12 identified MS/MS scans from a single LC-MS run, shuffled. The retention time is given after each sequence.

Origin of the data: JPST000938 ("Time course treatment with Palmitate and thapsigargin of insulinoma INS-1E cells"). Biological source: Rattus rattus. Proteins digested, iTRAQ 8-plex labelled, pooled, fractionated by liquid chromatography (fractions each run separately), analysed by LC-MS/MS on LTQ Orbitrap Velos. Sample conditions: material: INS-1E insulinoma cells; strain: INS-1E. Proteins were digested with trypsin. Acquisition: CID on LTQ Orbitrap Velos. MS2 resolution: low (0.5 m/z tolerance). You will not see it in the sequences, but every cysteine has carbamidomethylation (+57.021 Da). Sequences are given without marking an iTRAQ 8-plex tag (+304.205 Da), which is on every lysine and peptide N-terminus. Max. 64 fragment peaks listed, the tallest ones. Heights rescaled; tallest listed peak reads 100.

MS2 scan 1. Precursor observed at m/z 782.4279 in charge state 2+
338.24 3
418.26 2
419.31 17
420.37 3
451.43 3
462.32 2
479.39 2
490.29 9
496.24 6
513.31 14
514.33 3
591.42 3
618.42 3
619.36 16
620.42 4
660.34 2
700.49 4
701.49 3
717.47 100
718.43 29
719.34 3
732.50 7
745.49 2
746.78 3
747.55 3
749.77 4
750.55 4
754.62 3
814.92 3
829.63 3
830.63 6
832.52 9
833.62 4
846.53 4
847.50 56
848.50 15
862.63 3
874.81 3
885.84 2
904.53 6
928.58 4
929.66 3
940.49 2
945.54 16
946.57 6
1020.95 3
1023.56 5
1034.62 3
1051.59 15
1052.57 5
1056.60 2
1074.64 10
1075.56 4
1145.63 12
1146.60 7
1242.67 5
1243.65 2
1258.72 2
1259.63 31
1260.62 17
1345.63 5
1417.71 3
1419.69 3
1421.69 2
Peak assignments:
- 513.31: y4
- 660.34: y5
- 717.47: y6
- 832.52: y7
- 945.54: y8
- 1074.64: y9
- 1145.63: y10
- 419.31: b1
- 490.29: b2
- 619.36: b3
- 732.50: b4
- 847.50: b5
- 904.53: b6
- 1051.59: b7
- 496.24: y4-NH3
- 700.49: y6-NH3
- 928.58: y8-NH3
- 1056.60: y9-H2O
- 829.63: b5-H2O
- 1034.62: b7-NH3
- 1258.72: b9-H2O
- 1259.63: b9-NH3
- 462.32: a2
- 591.42: a3
- 1023.56: a7
- 420.37: b1 isotope
- 514.33: y4 isotope
- 620.42: b3 isotope
- 718.43: y6 isotope
- 833.62: y7 isotope
- 848.50: b5 isotope
- 929.66: y8-NH3 isotope
- 946.57: y8 isotope
- 1052.57: b7 isotope
- 1075.56: y9 isotope
- 1146.60: y10 isotope
- 1260.62: b9-NH3 isotope
Match: NAELDGFPQLR, 90%
tR = 63.2 min

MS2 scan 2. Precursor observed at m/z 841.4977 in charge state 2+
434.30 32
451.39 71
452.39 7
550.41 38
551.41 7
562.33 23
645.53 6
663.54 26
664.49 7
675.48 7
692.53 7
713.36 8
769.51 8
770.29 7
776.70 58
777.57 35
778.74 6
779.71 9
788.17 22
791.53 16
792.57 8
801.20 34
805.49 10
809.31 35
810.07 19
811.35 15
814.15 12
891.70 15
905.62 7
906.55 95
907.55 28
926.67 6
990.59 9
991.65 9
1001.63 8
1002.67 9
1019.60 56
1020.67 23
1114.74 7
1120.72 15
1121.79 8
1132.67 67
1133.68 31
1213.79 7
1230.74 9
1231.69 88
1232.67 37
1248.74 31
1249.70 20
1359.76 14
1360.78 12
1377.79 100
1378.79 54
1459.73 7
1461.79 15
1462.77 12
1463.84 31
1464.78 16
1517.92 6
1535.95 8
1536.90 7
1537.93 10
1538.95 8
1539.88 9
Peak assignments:
- 451.39: y1
- 550.41: y2
- 663.54: y3
- 776.70: y4
- 891.70: y5
- 1120.72: y7
- 1248.74: y8
- 434.30: b1
- 562.33: b2
- 791.53: b4
- 906.55: b5
- 1132.67: b7
- 1231.69: b8
- 1002.67: y6-NH3
- 1230.74: y8-H2O
- 1114.74: b7-H2O
- 1213.79: b8-H2O
- 1001.63: b6-H2O or y6-H2O
- 1019.60: y6 or b6
- 452.39: y1 isotope
- 551.41: y2 isotope
- 664.49: y3 isotope
- 777.57: y4 isotope
- 792.57: b4 isotope
- 907.55: b5 isotope
- 1121.79: y7 isotope
- 1133.68: b7 isotope
- 1232.67: b8 isotope
- 1249.70: y8 isotope
Match: EQTQDLIVK, 99%
tR = 48.4 min

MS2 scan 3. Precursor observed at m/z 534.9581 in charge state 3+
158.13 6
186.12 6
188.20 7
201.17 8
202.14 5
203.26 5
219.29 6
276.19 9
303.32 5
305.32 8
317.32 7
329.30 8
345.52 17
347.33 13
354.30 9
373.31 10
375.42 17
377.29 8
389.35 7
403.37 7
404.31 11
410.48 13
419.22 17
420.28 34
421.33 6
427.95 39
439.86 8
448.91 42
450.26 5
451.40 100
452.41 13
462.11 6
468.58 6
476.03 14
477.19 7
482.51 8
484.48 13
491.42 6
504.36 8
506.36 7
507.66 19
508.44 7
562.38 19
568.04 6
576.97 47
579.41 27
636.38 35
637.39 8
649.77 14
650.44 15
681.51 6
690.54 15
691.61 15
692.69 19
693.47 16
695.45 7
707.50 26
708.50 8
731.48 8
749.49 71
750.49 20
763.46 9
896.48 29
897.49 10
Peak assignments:
- 451.40: y1
- 579.41: y2
- 707.50: y3
- 354.30: y3++
- 427.95: y4++
- 484.48: y5++
- 420.28: b1
- 636.38: b3
- 749.49: b4
- 375.42: b4++
- 896.48: b5
- 448.91: b5++
- 576.97: b7++
- 562.38: y2-NH3
- 731.48: b4-H2O
- 439.86: b5-H2O++
- 421.33: b1 isotope
- 452.41: y1 isotope
- 637.39: b3 isotope
- 708.50: y3 isotope
- 750.49: b4 isotope
- 897.49: b5 isotope
Match: DSEIM(+15.99)QQK, 99%
tR = 13.5 min

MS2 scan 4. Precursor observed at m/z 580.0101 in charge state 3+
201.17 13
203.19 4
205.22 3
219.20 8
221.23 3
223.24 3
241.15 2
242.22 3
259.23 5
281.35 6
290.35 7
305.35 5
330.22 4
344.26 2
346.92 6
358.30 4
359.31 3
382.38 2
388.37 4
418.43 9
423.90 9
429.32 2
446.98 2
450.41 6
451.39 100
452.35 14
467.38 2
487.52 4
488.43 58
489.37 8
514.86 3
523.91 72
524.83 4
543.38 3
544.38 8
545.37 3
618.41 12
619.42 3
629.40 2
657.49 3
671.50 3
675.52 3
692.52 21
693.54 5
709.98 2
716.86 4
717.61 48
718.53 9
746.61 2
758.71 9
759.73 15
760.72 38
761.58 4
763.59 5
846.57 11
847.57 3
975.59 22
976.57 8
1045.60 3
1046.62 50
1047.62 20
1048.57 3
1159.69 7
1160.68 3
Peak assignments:
- 451.39: y1
- 290.35: y2++
- 692.52: y3
- 346.92: y3++
- 763.59: y4
- 382.38: y4++
- 446.98: y5++
- 418.43: b1
- 618.41: b3
- 717.61: b4
- 846.57: b5
- 423.90: b5++
- 975.59: b6
- 488.43: b6++
- 1046.62: b7
- 523.91: b7++
- 1159.69: b8
- 675.52: y3-NH3
- 514.86: b7-H2O++
- 452.35: y1 isotope
- 619.42: b3 isotope
- 693.54: y3 isotope
- 718.53: b4 isotope
- 847.57: b5 isotope
- 976.57: b6 isotope
- 1047.62: b7 isotope
- 1160.68: b8 isotope
Match: LAEVEEALQK, 99%
tR = 75.5 min

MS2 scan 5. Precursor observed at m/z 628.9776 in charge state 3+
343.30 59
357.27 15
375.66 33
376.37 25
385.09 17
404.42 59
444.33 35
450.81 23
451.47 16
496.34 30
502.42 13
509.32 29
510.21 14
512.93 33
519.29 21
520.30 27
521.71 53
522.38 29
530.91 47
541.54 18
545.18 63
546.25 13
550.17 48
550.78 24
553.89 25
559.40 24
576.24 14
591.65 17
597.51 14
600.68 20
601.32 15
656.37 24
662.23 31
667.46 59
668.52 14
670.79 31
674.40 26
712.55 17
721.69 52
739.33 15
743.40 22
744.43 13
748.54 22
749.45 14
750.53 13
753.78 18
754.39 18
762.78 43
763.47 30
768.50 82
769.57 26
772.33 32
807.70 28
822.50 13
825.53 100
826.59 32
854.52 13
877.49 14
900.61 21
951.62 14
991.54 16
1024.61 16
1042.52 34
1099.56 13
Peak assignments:
- 343.30: y3
- 444.33: y4
- 674.40: y6
- 530.91: y10++
- 559.40: y11++
- 376.37: b1
- 520.30: b3
- 667.46: b4
- 768.50: b5
- 825.53: b6
- 670.79: b11++
- 721.69: b12++
- 772.33: b13++
- 656.37: y6-H2O
- 743.40: y7-H2O
- 991.54: b8-H2O
- 496.34: b8-H2O++
- 553.89: b9-H2O++
- 597.51: b10-H2O++
- 712.55: b12-H2O++
- 668.52: b4 isotope
- 769.57: b5 isotope
- 826.59: b6 isotope
Match: AGSFTGPSDSETTPAR, 99%
tR = 35.0 min

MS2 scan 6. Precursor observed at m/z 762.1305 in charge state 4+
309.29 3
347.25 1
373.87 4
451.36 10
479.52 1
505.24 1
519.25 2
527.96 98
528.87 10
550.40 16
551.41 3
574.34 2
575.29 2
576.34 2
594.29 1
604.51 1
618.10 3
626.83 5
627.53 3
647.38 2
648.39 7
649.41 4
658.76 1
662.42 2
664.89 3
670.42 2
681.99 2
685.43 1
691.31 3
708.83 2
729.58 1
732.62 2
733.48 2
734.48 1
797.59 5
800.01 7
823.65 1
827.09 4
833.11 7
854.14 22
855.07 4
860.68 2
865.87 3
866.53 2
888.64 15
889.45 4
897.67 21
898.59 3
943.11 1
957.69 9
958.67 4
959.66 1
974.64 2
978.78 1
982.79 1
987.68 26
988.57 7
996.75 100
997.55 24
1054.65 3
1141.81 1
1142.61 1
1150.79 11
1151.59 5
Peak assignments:
- 451.36: y1
- 550.40: y2
- 373.87: y4++
- 860.68: y5
- 957.69: y6
- 1054.65: y7
- 527.96: y7++
- 670.42: y10++
- 797.59: b11++
- 854.14: b12++
- 897.67: b13++
- 996.75: b15++
- 1150.79: b18++
- 575.29: b3-H2O
- 888.64: b13-H2O++
- 987.68: b15-H2O++
- 551.41: y2 isotope
- 958.67: y6 isotope
Match: SNSQCDSHDEEISPTPPNPVVK, 99%
tR = 46.9 min

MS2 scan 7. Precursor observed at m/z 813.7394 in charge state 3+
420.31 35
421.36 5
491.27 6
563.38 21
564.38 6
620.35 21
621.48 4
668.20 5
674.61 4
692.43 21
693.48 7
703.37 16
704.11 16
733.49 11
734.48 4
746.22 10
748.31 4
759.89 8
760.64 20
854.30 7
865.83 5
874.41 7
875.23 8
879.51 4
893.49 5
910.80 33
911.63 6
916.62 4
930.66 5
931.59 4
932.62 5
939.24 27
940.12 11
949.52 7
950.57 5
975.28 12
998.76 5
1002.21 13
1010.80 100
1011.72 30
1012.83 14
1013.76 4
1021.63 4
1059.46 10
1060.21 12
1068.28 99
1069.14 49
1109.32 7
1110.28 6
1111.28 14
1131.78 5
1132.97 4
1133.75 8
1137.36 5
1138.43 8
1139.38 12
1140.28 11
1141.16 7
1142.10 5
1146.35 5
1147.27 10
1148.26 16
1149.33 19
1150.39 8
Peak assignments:
- 563.38: y4
- 692.43: y5
- 949.52: y7
- 910.80: y14++
- 975.28: y15++
- 1010.80: y16++
- 420.31: b1
- 491.27: b2
- 620.35: b3
- 733.49: b4
- 893.49: b5
- 1021.63: b6
- 746.22: b10++
- 874.41: b12++
- 939.24: b13++
- 1060.21: b15-H2O++
- 421.36: b1 isotope
- 564.38: y4 isotope
- 621.48: b3 isotope
- 693.48: y5 isotope
- 734.48: b4 isotope
- 950.57: y7 isotope
Match: DAELCQAQNRQEEFLQR, 99%
tR = 53.0 min

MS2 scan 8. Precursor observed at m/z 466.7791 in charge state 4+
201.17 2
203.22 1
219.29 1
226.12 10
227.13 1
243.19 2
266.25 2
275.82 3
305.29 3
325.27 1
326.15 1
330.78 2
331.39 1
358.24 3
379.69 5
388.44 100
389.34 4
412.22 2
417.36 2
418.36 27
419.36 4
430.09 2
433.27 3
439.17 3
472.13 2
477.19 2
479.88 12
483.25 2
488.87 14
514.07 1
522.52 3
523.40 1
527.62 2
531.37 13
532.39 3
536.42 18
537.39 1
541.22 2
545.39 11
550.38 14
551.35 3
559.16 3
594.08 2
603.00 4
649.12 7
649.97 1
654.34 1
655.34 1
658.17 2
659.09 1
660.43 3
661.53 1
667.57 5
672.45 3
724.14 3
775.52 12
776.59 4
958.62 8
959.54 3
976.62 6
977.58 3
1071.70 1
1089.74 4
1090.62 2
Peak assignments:
- 226.12: y1++
- 550.38: y2
- 275.82: y2++
- 603.00: y8++
- 667.57: y9++
- 724.14: y10++
- 418.36: b1
- 531.37: b2
- 660.43: b3
- 976.62: b6
- 388.44: y4++ or b4++
- 536.42: b7-H2O++ or y7-H2O++
- 545.39: y7++ or b7++
- 775.52: y4 or b4
- 958.62: b6-H2O or y6-NH3
- 419.36: b1 isotope
- 551.35: y2 isotope
- 661.53: b3 isotope
- 977.58: b6 isotope
Match: ILEDNSIPQVK, 99%
tR = 63.2 min

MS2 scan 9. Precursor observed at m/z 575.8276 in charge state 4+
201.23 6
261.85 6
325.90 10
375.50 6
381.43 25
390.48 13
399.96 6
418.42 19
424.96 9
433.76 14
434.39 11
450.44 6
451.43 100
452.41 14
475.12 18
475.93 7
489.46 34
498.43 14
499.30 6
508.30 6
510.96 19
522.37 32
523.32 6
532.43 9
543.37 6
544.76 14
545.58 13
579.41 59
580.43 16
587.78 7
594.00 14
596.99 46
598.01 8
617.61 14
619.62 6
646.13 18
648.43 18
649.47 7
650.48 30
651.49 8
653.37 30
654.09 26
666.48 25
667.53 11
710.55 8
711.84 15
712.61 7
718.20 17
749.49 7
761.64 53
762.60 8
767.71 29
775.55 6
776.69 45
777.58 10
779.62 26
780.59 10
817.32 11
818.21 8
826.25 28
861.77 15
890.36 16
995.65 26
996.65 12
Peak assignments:
- 451.43: y1
- 522.37: y2
- 261.85: y2++
- 579.41: y3
- 650.48: y4
- 325.90: y4++
- 749.49: y5
- 375.50: y5++
- 532.43: y8++
- 596.99: y9++
- 653.37: y10++
- 718.20: y11++
- 761.64: y12++
- 418.42: b1
- 666.48: b3
- 779.62: b4
- 995.65: b6
- 619.62: b8++
- 711.84: b10++
- 776.69: b11++
- 826.25: b12++
- 861.77: b13++
- 890.36: b14++
- 434.39: y1-NH3
- 648.43: b3-H2O
- 767.71: b11-H2O++
- 390.48: b4++ or a1
- 452.41: y1 isotope
- 580.43: y3 isotope
- 649.47: b3-H2O isotope
- 651.49: y4 isotope
- 667.53: b3 isotope
- 780.59: b4 isotope
- 996.65: b6 isotope
Match: LFTLSELENAEVAGAK, 99%
tR = 81.0 min

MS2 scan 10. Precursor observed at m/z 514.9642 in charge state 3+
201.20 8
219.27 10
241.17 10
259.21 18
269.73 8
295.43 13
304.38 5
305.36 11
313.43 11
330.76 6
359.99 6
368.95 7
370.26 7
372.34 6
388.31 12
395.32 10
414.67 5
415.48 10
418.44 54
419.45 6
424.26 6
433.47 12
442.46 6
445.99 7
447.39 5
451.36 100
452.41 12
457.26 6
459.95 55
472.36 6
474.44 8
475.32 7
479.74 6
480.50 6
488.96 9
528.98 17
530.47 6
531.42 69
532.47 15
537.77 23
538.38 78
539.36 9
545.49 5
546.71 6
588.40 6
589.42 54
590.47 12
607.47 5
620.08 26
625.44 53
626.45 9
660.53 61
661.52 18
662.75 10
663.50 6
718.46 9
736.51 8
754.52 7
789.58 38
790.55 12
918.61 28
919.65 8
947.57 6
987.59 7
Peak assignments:
- 451.36: y1
- 538.38: y2
- 269.73: y2++
- 625.44: y3
- 313.43: y3++
- 754.52: y4
- 442.46: y5++
- 418.44: b1
- 531.42: b2
- 660.53: b3
- 789.58: b4
- 395.32: b4++
- 918.61: b5
- 459.95: b5++
- 607.47: y3-H2O
- 736.51: y4-H2O
- 987.59: b6-H2O
- 537.77: b7-H2O++
- 433.47: y5-H2O++ or y1-H2O
- 419.45: b1 isotope
- 452.41: y1 isotope
- 532.47: b2 isotope
- 539.36: y2 isotope
- 626.45: y3 isotope
- 661.52: b3 isotope
- 790.55: b4 isotope
- 919.65: b5 isotope
Match: LLEEESSK, 99%
tR = 49.7 min

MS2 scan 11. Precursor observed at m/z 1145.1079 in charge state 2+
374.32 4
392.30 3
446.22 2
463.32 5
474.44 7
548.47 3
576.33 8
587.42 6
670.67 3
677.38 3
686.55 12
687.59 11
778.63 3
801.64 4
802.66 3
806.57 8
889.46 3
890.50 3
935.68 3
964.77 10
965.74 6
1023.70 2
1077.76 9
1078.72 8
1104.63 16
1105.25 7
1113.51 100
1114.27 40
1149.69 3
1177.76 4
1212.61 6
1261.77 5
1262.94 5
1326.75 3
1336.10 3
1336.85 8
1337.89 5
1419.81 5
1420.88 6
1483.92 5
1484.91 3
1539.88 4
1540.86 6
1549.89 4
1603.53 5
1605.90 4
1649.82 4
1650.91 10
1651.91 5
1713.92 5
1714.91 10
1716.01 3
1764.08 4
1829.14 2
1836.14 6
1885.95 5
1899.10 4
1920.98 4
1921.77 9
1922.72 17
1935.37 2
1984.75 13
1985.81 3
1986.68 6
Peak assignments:
- 474.44: y4
- 587.42: y5
- 686.55: y6
- 801.64: y7
- 964.77: y8
- 1077.76: y9
- 1336.85: y11
- 1483.92: y12
- 1713.92: y14
- 392.30: b1
- 463.32: b2
- 576.33: b3
- 677.38: b4
- 806.57: b5
- 1113.51: b7
- 1212.61: b8
- 935.68: b6-H2O
- 548.47: a3
- 778.63: a5
- 965.74: y8 isotope
- 1078.72: y9 isotope
- 1337.89: y11 isotope
- 1484.91: y12 isotope
Match: SALTEM(+15.99)CVLYDVLSIVR, 99%
tR = 94.6 min

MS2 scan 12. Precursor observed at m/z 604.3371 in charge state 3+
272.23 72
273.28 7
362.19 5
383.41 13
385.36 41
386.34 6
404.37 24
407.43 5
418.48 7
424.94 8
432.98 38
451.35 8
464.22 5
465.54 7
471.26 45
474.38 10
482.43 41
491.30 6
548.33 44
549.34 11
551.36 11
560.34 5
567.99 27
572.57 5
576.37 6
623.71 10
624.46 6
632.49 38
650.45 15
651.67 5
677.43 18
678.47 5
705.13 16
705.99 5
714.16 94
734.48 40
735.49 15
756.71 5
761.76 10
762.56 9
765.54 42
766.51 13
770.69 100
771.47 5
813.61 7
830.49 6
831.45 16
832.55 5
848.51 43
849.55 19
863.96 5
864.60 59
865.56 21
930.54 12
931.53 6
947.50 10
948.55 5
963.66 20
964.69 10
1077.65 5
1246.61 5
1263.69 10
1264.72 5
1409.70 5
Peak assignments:
- 272.23: y2
- 385.36: y3
- 548.33: y4
- 677.43: y5
- 734.48: y6
- 848.51: y7
- 424.94: y7++
- 947.50: y8
- 474.38: y8++
- 404.37: b1
- 551.36: b2
- 650.45: b3
- 765.54: b4
- 383.41: b4++
- 864.60: b5
- 432.98: b5++
- 963.66: b6
- 482.43: b6++
- 1077.65: b7
- 567.99: b8++
- 1263.69: b9
- 714.16: b10++
- 770.69: b11++
- 830.49: y7-H2O
- 831.45: y7-NH3
- 930.54: y8-NH3
- 572.57: y10-H2O++
- 623.71: b9-H2O++
- 761.76: b11-H2O++
- 632.49: b9++ or b3-H2O
- 386.34: y3 isotope
- 549.34: y4 isotope
- 678.47: y5 isotope
- 735.49: y6 isotope
- 766.51: b4 isotope
- 832.55: y7-NH3 isotope
- 849.55: y7 isotope
- 865.56: b5 isotope
- 931.53: y8-NH3 isotope
- 948.55: y8 isotope
- 964.69: b6 isotope
- 1264.72: b9 isotope
Match: VFVDVVNGEYIPR, 99%
tR = 77.0 min